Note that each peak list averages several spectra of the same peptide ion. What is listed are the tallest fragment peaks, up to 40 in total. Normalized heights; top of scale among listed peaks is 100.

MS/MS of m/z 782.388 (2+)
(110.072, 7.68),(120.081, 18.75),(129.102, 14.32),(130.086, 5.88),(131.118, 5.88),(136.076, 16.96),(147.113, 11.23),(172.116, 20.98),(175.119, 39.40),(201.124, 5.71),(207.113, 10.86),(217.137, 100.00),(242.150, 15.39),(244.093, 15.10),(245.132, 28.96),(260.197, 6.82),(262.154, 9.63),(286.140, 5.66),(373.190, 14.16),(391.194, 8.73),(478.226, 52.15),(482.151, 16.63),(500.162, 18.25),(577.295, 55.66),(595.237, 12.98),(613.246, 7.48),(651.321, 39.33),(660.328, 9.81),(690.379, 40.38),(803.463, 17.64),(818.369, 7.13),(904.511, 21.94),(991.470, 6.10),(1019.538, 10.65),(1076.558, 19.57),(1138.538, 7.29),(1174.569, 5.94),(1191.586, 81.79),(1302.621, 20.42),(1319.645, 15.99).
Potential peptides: {"MLQN[Deamidated]GDTLIVSTDR": "99%"}
Mods: deamidation on N4; Calculated monoisotopic mass: 1562.7610 Da; Matched intensity: 74%; Backbone bonds with an ion: 11 of 13
Fragment matches: y1 at 175.119 | a2 at 217.137 | internal LQ at 242.150 | internal QN[Deamidated] at 244.093 | b2 at 245.132 | b3 at 373.190 | y3 at 391.194 | y4 at 478.226 | y5 at 577.295 | y12-18^2 at 651.321 | y12^2 at 660.328 | y6 at 690.379 | y7 at 803.463 | y8 at 904.511 | y9 at 1019.538 | y10 at 1076.558 | y11-17 at 1174.569 | y11 at 1191.586 | y12-17 at 1302.621 | y12 at 1319.645

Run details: Taxon: Escherichia coli. Which fragmentation method? HCD.